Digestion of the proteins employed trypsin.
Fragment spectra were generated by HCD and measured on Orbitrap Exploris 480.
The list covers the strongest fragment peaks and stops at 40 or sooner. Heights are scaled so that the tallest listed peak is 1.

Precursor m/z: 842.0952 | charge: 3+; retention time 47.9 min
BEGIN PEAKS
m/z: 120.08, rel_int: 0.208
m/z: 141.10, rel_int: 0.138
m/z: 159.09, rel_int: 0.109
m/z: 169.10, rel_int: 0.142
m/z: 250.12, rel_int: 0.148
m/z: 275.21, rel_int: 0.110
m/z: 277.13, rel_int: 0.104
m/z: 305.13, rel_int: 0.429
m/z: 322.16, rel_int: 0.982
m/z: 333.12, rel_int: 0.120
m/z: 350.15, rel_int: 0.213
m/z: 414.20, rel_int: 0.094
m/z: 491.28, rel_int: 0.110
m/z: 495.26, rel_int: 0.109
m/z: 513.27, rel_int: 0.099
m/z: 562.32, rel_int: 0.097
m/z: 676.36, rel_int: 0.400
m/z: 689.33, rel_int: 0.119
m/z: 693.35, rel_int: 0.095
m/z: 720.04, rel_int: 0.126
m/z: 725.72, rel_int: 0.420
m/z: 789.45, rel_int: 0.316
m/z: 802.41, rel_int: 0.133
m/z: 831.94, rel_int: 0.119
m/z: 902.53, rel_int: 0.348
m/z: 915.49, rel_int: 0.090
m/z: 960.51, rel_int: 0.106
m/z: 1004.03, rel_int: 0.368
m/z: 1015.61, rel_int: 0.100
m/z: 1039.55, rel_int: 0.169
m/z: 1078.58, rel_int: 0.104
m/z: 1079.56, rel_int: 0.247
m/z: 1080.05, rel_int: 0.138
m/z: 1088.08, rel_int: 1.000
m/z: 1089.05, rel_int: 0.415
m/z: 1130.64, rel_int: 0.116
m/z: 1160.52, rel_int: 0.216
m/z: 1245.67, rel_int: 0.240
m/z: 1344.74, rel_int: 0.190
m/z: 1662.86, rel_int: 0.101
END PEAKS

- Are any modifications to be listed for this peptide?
  None.

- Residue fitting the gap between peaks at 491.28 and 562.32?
  Gap of 71.04 observed, consistent with residue mass 71.04 for alanine (A).

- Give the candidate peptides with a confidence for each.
  WYPASGTVNGFVDDILINASEKK
ID confidence: 99%
Other candidates: -

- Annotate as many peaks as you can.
  immonium F (120.08), PA-CO internal (141.10), immonium W (159.09), PA internal (169.10), y2 (275.21), a2 (322.16), b2 (350.15), PASGT internal (414.20), y4 (491.28), PASGTV internal (513.27), y5 (562.32), y6 (676.36), y21+++ (725.72), y7 (789.45), y15++ (831.94), y8 (902.53), y18++ (960.51), y19++ (1004.03), y9 (1015.61), y20++ (1039.55), y21-NH3++ (1079.56), y21++ (1088.08), y10 (1130.64), y11 (1245.67), y12 (1344.74), y15 (1662.86)